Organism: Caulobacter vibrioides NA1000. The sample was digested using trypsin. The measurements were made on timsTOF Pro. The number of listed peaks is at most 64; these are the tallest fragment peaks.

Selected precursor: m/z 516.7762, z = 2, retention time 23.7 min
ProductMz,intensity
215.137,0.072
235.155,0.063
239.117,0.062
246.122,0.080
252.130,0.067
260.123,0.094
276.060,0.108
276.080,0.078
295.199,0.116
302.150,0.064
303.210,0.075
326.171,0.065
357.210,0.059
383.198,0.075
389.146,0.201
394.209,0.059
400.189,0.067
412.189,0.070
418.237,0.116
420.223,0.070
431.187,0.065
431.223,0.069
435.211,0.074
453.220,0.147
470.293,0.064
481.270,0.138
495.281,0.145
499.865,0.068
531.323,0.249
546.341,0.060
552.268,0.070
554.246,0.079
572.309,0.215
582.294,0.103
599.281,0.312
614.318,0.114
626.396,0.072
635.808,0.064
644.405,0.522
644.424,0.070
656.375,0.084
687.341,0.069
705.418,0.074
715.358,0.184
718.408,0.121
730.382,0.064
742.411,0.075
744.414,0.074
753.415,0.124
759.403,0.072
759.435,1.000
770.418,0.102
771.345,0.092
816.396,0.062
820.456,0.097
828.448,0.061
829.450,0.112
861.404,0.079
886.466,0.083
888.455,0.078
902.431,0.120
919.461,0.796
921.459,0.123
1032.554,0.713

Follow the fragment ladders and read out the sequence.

The neutral mass is 1031.538 Da for the 2+ precursor at m/z 516.7762.

Start at 19.018 (water plus a proton) and follow the y series from the C-terminus:
y2 303.210: +284.192 = a mass that would fit K + R
y3 418.237: +115.027 = D
y4 531.323: +113.086 = L/I
y5 644.405: +113.082 = L/I
y6 759.435: +115.030 = D
y7 919.461: +160.026 = C(+57.02)
Remainder from the last y ion to MH+: 113.08 = L/I

Reading, N- to C-terminus: LC[+57.0215]DLLD<284.192> (unresolved stretches are given as masses). Any L could be I.

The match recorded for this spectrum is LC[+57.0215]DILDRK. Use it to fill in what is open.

284.192: RK, 284.196 by calculation
The peptide's calculated mass is 1031.543 Da.

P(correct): 0.99
Annotation: 303.210 y2, 389.146 b3, 418.237 y3, 435.211 b7-17(2+), 531.323 y4, 626.396 y5-18, 644.405 y5, 742.411 y6-17, 759.435 y6, 902.431 y7-17, 919.461 y7